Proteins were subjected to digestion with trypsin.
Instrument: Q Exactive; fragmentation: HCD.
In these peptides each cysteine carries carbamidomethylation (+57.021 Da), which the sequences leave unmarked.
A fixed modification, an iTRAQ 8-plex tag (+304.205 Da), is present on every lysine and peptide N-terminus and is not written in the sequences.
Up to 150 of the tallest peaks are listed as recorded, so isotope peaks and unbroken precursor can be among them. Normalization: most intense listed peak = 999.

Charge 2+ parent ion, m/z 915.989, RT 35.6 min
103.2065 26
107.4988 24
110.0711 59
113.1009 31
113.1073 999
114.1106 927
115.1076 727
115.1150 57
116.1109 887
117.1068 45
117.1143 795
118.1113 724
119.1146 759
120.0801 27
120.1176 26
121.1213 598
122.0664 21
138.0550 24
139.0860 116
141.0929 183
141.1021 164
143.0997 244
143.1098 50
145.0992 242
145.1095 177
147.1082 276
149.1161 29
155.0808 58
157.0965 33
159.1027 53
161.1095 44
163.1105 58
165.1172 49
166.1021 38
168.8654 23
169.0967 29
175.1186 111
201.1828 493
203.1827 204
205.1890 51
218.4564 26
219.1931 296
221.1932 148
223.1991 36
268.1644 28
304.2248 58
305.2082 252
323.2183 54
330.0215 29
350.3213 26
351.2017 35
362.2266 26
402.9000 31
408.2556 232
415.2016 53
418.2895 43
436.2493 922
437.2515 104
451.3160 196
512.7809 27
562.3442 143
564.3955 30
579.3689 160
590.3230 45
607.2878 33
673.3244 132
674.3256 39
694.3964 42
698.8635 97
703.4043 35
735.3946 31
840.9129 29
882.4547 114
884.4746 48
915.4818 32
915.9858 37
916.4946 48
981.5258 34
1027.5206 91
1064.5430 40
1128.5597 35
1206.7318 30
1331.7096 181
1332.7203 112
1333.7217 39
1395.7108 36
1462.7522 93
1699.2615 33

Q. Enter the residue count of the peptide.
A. Length: 11 residues.

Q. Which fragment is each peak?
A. 451.3160 = y(1) +K, 579.3689 = y(2) +Q, 694.3964 = y(3) +D, 882.4547 = y(5) +GM, 981.5258 = y(6) +V, 1128.5597 = y(7) +M(ox), 1395.7108 = y(10) +PGI, 436.2493 = b(1) +M, 590.3230 = b(3) +PG, 703.4043 = b(4) +I, 562.3442 = y(2)-NH3, 1331.7096 = y(10)-CH4SO, 408.2556 = a(1), 915.9858 = p(2+), 268.1644 = internal PGI, 305.2082 = tag ion, 113.1073 = reporter ion, 114.1106 = reporter ion, 115.1076 = reporter ion, 115.1150 = reporter ion, 116.1109 = reporter ion, 117.1068 = reporter ion, 117.1143 = reporter ion, 118.1113 = reporter ion, 119.1146 = reporter ion, 120.1176 = reporter ion, 121.1213 = reporter ion, 437.2515 = b(1) isotope, 916.4946 = p(2+) isotope, 1332.7203 = y(10)-CH4SO isotope, 1333.7217 = y(10)-CH4SO 2nd isotope

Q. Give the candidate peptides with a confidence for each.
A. MPGIM(ox)VGMDQK [99%]

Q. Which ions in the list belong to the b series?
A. b1, b3 and b4.

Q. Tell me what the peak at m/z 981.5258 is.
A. Assignment for m/z 981.5258: y(6), i.e. the last 6 residues (VGMDQK), charge 1+.